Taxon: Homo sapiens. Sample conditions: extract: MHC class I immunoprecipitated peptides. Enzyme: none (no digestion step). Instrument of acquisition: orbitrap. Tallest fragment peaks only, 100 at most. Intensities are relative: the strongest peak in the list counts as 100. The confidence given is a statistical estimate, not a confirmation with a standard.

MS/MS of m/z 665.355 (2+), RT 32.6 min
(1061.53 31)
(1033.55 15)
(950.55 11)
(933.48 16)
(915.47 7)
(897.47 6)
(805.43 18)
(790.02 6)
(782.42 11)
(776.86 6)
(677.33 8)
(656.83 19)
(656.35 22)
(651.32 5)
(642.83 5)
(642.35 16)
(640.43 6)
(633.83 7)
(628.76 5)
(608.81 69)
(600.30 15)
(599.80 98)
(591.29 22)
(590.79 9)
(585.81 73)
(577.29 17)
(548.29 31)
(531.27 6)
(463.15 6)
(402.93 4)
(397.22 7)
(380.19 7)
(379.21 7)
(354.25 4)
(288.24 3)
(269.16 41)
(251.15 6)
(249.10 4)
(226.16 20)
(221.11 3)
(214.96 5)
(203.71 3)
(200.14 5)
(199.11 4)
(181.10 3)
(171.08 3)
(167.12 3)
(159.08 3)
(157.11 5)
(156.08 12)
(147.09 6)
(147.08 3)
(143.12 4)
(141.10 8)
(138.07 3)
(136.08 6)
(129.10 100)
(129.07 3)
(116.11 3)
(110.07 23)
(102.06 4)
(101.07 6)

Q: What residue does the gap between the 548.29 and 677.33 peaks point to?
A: Gap of 129.04 observed, consistent with residue mass 129.04 for glutamate (E).

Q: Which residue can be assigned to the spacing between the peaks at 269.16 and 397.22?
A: Peak-to-peak difference 128.06; matches glutamine (Q), residue mass 128.06.

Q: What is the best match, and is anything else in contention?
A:
* RLYDEKQQHI (firm, 98%)

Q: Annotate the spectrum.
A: 599.80 b(9)++, 269.16 y(2), 1061.53 b(8), 548.29 b(4), 110.07 Imm-H, 591.29 b(9)-NH3++, 656.35 p-H2O++, 656.83 p-NH3++, 805.43 b(6), 933.48 b(7), 1033.55 a(8), 782.42 y(6), 590.79 b(9)-H2O++, 677.33 b(5), 915.47 b(7)-H2O, 380.19 y(3)-NH3, 397.22 y(3), 379.21 y(3)-H2O, 101.07 Imm-Q, 136.08 Imm-Y, 251.15 y(2)-H2O, 531.27 b(8)++, 102.06 Imm-E

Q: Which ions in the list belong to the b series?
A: b4, b5, b6, b7, b8 and b9.